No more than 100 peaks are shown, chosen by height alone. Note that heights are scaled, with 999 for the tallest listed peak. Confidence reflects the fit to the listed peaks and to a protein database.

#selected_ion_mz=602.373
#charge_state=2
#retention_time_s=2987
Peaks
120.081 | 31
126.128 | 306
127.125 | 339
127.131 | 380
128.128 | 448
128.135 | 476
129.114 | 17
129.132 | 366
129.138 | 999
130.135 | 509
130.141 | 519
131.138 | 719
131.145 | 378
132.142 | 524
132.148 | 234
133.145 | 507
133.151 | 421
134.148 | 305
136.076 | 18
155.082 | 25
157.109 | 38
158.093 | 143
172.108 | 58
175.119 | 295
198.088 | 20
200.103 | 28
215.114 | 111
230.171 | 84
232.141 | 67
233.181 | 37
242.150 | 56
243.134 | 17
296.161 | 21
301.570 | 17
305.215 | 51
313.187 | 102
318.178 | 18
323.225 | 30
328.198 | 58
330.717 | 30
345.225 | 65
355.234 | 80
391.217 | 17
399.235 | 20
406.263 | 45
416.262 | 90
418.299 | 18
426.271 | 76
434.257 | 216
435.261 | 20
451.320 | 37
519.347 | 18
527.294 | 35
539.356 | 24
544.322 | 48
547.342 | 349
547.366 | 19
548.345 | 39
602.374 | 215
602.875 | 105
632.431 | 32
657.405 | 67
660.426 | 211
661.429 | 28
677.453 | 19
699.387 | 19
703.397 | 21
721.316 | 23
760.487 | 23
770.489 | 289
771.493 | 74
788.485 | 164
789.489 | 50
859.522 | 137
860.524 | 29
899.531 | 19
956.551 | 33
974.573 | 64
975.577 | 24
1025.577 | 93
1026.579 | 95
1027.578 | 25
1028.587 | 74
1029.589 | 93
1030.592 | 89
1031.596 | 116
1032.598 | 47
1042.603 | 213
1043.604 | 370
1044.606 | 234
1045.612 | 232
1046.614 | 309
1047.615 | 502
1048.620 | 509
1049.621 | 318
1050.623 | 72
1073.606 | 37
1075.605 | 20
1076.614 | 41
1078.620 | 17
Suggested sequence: [+304.2071]-ELLQAIGR (0.99)
Chemical formula: C47[13C]7H95N13[15N]2O15 | Theoretical neutral mass: 1202.7308 Da | Intensity explained: 72% | Cleavages seen: 7 of 7 | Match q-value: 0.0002 | Protein match: Coiled-coil domain containing 177 (Ccdc177, D4A8V2) | Protein positions: 637-644 | Protein's organism: Rattus norvegicus | Measured neutral mass: 1202.731 Da
Ion assignments:
  175.12 y1
  232.14 y2
  345.23 y3
  416.26 y4
  544.32 y5
  657.41 y6
  770.49 y7
  434.26 b1
  547.34 b2
  660.43 b3
  788.49 b4
  859.52 b5
  157.11 y1-H2O
  158.09 y1-NH3
  215.11 y2-NH3
  328.20 y3-NH3
  399.24 y4-NH3
  527.29 y5-NH3
  406.26 a1
  519.35 a2
  632.43 a3
  760.49 a4
  602.37 p^2+
  242.15 int AIG
  313.19 int LQA
  355.23 int LLQ
  426.27 int LLQA
  129.11 R immonium
  305.22 whole tag
  126.13 reporter
  127.13 reporter
  127.13 reporter
  128.13 reporter
  128.14 reporter
  129.13 reporter
  129.14 reporter
  130.14 reporter
  130.14 reporter
  131.14 reporter
  131.15 reporter
  132.14 reporter
  132.15 reporter
  133.15 reporter
  133.15 reporter
  134.15 reporter
  435.26 b1 M+1
  548.35 b2 M+1
  602.88 p^2+ M+1
  661.43 b3 M+1
  771.49 y7 M+1
  789.49 b4 M+1
  860.52 b5 M+1

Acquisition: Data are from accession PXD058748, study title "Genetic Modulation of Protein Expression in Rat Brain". Source species: Rattus norvegicus. Conditions of this sample: material: whole brain. Enzyme used for proteolysis: trypsin. Instrument: Orbitrap Fusion, HCD.